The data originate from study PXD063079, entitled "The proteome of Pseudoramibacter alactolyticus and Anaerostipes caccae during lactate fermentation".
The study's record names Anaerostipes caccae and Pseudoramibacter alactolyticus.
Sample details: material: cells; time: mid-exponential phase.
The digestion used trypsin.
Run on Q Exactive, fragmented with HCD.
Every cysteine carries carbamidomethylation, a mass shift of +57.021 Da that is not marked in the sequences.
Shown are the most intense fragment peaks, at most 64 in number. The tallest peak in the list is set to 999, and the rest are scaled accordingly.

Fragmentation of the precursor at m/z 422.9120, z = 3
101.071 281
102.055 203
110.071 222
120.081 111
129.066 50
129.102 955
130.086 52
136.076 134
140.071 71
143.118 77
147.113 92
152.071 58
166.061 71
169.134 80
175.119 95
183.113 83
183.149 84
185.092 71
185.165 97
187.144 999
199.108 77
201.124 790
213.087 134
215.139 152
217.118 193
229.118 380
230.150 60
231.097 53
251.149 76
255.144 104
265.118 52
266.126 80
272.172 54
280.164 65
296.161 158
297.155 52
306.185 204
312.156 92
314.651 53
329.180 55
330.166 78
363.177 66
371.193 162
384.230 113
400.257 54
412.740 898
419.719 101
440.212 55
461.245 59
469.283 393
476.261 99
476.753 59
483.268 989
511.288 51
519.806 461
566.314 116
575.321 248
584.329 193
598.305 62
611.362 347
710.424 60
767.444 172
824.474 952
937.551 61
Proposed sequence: VETIGGVKPNPR - almost certain
Mods: none
Chemical formula: C55H95N17O17
Monoisotopic mass: 1265.7092 Da
Share of listed intensity explained: 65%
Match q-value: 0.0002
Species: Anaerostipes caccae
Order not shown by the fragments: P9-N10
What each peak is: 187.14 (TI-CO internal), 483.27 (y4), 824.47 (y8), 412.74 (y8++), 201.12 (a2), 519.81 (y10++), 469.28 (y9++), 229.12 (b2), 611.36 (y5), 575.32 (y11-H2O++), 306.19 (y5++), 102.06 (immonium E), 584.33 (y11++), 215.14 (TI internal), 213.09 (ET-H2O internal), 384.23 (y7++), 255.14 (y2-NH3), 175.12 (y1), 312.16 (b3-H2O), 330.17 (b3), 937.55 (y9), 710.42 (y6), 329.18 (TIGG internal), 272.17 (y2), 231.10 (ET internal), 511.29 (y10-NH3++)